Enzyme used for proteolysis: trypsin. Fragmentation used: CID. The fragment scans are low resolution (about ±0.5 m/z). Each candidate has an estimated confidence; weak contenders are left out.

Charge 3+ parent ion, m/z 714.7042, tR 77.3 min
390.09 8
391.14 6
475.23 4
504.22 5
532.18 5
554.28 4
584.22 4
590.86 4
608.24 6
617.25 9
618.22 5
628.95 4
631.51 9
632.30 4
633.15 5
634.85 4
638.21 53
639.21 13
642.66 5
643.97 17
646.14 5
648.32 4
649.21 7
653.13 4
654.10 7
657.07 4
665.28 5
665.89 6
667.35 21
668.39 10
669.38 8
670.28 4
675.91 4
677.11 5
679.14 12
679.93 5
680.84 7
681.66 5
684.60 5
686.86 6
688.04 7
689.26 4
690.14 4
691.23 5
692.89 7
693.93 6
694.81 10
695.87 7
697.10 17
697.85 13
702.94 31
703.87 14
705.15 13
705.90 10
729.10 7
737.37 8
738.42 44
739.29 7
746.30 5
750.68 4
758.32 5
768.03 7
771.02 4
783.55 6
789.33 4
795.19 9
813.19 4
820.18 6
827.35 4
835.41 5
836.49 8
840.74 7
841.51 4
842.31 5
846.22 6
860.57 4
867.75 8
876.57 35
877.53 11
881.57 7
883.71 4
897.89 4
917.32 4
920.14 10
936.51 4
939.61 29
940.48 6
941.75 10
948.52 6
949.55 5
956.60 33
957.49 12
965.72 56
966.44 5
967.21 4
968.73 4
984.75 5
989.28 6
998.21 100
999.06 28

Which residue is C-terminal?
Lysine (K).

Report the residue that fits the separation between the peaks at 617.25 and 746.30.
A residue mass of 129.04, that of glutamate (E), matches the observed gap of 129.05.

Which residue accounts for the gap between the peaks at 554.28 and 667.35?
Measured gap 113.07 versus residue mass 113.08: a match to leucine or isoleucine (L/I).

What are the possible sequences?
VLPIMLDVGTNNEELLEDK (prob. 0.99)

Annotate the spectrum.
504.22: y4, 617.25: y5, 746.30: y6, 631.51: y11^2, 738.42: y13^2, 795.19: y14^2, 965.72: y17^2, 554.28: b5, 667.35: b6, 881.57: b8, 876.57: b16^2, 998.21: b18^2, 956.60: y17-H2O^2, 618.22: y5 iso1, 668.39: b6 iso1

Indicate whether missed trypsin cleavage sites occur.
Zero missed sites.

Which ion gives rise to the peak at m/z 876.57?
The ion observed at m/z 876.57 is b16^2. It represents the first 16 residues (VLPIMLDVGTNNEELL), charge 2+.